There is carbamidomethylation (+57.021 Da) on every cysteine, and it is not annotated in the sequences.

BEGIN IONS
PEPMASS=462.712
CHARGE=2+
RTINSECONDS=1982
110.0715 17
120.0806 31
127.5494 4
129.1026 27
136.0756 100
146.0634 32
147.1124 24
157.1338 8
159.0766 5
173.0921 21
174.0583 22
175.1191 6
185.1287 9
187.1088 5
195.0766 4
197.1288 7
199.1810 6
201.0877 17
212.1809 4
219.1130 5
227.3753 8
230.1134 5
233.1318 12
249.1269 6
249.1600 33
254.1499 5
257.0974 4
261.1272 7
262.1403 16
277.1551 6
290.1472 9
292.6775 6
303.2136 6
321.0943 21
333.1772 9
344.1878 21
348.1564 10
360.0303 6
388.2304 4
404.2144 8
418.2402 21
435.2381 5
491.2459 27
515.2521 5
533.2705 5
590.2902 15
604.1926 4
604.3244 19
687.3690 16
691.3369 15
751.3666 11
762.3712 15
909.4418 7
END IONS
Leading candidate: [Acetyl]-MM[Oxidation]SIQEK
ID confidence: fairly high, 95%
PTMs: acetylation on the N-terminus and oxidation on M2 | Monoisotopic mass: 923.4092 Da | Backbone bonds with an ion: 4 of 6 | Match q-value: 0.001 | Protein: N-acetyltransferase ESCO1 (ESCO1, Q5FWF5) | Protein's organism: Homo sapiens | Residues whose order the peaks leave open: S3-I4, Q5-E6
Matched peaks: 146.0634 a1; 129.1026 y1-H2O; 147.1124 y1; 174.0583 b1; 321.0943 b2; 604.3244 y5; 687.3690 y6-CH4SO; 751.3666 y6; 404.2144 y3; 257.0974 b2-CH4SO

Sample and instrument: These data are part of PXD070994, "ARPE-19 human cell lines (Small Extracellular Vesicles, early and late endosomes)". The sample material stems from Homo sapiens. Sample details: strain: ARPE-19; material: small extracellular vesicles. Proteolysis was carried out with trypsin. Instrument: Q Exactive HF.